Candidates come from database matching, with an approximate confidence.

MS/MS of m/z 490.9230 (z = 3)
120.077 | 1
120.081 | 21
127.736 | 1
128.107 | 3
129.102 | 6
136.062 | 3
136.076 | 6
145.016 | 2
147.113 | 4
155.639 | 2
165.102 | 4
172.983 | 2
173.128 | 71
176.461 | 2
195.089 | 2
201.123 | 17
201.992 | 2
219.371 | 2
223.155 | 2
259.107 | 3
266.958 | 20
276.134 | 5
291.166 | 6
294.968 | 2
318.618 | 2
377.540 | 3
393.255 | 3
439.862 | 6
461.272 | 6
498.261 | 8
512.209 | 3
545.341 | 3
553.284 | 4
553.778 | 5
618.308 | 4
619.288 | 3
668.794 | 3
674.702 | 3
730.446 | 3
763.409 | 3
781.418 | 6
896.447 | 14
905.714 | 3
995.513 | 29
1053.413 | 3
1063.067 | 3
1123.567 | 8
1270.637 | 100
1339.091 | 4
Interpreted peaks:
147.113  y1 +K
291.166  y3 +GS
461.272  y5 +GI
896.447  y9
995.513  y10 +V
498.261  y10^2
1123.567  y11 +Q
1270.637  y12 +F
201.123  b2 +TV
129.102  y1-18
553.284  y11-18^2
553.778  y11-17^2
173.128  a2
276.134  int. FQ
512.209  int. FQVD[Cation:Na]
120.081  imm F
Putative peptide: TVFQVDQGLGIGSK, carrying a sodium ion in place of a proton (+21.982 Da) at an undetermined site
Assignment confidence: 90%

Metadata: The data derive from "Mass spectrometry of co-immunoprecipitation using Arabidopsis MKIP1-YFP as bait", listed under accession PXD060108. Source species: Arabidopsis thaliana. Soluble leaf proteins immunoprecipitated with anti-YFP µMACS beads; TCA precipitation, microwave trypsin digestion, optional Phoenix cleanup; nanoAcquity C18 90-min gradient, Q Exactive DDA top12 HCD; MaxQuant. Sample conditions: strain: Col-0; extract: anti-YFP co-immunoprecipitate. enzyme=trypsin. The instrument was Q Exactive. Processing: isotope clusters collapsed and converted to charge 1; other peaks left as measured.